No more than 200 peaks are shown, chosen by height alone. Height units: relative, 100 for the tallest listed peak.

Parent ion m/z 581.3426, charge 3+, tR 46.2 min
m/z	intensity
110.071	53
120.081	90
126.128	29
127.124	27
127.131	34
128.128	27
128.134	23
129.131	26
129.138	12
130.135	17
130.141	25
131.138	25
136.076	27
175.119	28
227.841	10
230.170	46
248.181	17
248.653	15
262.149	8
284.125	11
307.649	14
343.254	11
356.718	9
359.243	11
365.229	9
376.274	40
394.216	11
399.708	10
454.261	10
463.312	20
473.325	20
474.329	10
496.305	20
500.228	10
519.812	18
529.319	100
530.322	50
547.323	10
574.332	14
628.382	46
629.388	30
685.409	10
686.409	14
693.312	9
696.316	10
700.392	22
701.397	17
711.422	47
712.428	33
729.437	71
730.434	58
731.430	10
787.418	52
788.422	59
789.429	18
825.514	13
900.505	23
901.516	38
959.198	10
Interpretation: (tmt)-IADVTLLSGFHALR [near certain, 99%]
Modifications: a TMT 6/10/11-plex tag on the N-terminus | Elemental formula: C77[13C]4H133N20[15N]O21 | Monoisotopic mass: 1741.0089 Da | Mass error: -1.7 ppm | Intensity explained: 70% | Bond coverage: 10 of 13 | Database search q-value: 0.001 | Measured neutral mass: 1741.006 Da | Cleavage: one end was not made by the enzyme
Fragment ions:
mz,ion
110.07,Imm-H
120.08,Imm-F
126.13,reporter ion
127.12,reporter ion
127.13,reporter ion
128.13,reporter ion
128.13,reporter ion
129.13,reporter ion
129.14,reporter ion
130.14,reporter ion
130.14,reporter ion
131.14,reporter ion
175.12,y1
230.17,whole tag
248.65,y4(2+)
343.25,b1
359.24,y3
394.22,y7(2+)
496.31,y4
529.32,b3
530.32,b3 isotope
628.38,b4
629.39,b4 isotope
700.39,y6
701.40,y6 isotope
711.42,b5-H2O
712.43,b5-H2O isotope
729.44,b5
730.43,b5 isotope
787.42,y7
900.51,y8

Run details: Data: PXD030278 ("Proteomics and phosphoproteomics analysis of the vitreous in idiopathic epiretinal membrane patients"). Species of origin: Homo sapiens. Conditions of this sample: material: vitreous humor. The proteins underwent trypsin digestion. Note that the data were acquired on Orbitrap Exploris 480 with HCD fragmentation.